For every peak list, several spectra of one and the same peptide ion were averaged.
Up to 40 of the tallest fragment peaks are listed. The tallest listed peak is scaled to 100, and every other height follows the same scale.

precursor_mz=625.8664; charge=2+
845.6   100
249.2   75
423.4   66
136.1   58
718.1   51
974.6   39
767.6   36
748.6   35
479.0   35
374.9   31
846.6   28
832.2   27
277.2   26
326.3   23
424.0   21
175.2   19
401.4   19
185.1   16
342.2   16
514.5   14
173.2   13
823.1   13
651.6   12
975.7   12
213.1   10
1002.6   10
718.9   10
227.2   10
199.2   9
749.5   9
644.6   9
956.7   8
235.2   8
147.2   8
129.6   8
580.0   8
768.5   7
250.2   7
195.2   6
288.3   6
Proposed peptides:
1. YIEPPHIILR | 0.99
Calculated monoisotopic mass: 1249.7183 Da
Explained intensity: 61%
Bonds covered: 8 of 9
Fragment assignments: {"175.2": "y1", "249.2": "a2", "277.2": "b2", "288.3": "y2", "326.3": "y5²⁺", "374.9": "y6²⁺", "401.4": "y3", "423.4": "y7²⁺", "479.0": "y8-H2O²⁺", "514.5": "y4", "651.6": "y5", "748.6": "y6", "749.5": "y6+i", "845.6": "y7", "846.6": "y7+i", "956.7": "y8-H2O", "974.6": "y8", "975.7": "y8+i"}

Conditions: The biological material was derived from Zea mays. The method of fragmentation was HCD. Fragment m/z values are accurate only to about 0.5.